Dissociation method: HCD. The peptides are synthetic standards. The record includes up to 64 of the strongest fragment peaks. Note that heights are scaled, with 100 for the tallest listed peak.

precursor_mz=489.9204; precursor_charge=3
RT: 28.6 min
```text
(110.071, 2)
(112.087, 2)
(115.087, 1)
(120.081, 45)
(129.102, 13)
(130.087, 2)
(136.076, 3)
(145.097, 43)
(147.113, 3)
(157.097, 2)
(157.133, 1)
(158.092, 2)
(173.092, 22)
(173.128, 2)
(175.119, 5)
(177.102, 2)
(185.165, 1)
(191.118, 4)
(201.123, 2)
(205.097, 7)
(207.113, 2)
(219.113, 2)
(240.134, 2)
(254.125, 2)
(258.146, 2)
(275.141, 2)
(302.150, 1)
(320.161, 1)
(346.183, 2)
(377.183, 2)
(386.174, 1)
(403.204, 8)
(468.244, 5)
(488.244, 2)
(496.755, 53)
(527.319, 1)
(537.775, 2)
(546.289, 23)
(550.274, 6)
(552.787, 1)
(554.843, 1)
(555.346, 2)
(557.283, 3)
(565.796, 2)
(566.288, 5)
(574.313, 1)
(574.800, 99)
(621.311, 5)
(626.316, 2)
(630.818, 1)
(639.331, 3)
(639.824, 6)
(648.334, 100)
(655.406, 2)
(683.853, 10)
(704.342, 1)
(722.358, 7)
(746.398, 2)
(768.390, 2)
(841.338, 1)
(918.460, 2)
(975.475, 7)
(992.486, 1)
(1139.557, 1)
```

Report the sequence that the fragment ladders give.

The 3+ precursor ion, m/z 489.9204, has neutral mass 1466.739 Da.

We read the y series from the C-terminus, starting from water plus a proton (19.018):
y1 175.119: +156.101 = R
y ion 346.183: +171.064 = tentatively G + N, order unknown
y ion 403.204: +57.021 = G
y ion 550.274: +147.070 = F
y ion 621.311: +71.037 = A
y ion 722.358: +101.047 = T
MH+ - last y ion: 745.39 = a stretch that the mass alone does not identify

b ladder, starting at 1.007 for a proton, read from the N-terminus:
b2 173.092: +172.085 = tentatively A + T, order unknown
b3 320.161: +147.069 = F
b4 377.183: +57.022 = G
b ion 746.398: +369.215 = a stretch that the mass alone does not identify

The steps fix [gap 172.085]FG[gap 369.215]TAFG[gap 171.064]R, where a mass stands for residues that they leave open.

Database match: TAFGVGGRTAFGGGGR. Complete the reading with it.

172.085: TA, 172.085 by calculation
369.215: VGGR, 369.212 by calculation
171.064: GGG, 171.064 by calculation
Total: 1466.738 Da calculated, 1466.739 Da from the precursor.

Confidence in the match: very high
Matched peaks:
mz,ion
648.334,y14++
574.800,y13++
496.755,y11++
120.081,Imm-F
145.097,a2
546.289,y12++
173.092,b2
129.102,internal GV-CO
683.853,y15++
403.204,y5
975.475,y11-NH3
205.097,internal FG
722.358,y8
639.824,y14-NH3++
550.274,y6
566.288,y13-NH3++
175.119,y1
468.244,y10++
621.311,y7
191.118,internal AF-CO
639.331,y14-H2O++
177.102,internal FG-CO
565.796,y13-H2O++
537.775,y12-NH3++
158.092,y1-NH3
746.398,b8
346.183,y4
488.244,y11-NH3++
918.460,y10-NH3
157.097,internal GV
377.183,b4
219.113,internal AF
112.087,Imm-R-NH3
386.174,y5-NH3
320.161,b3
552.787,b12-H2O++
302.150,b3-H2O
704.342,y8-H2O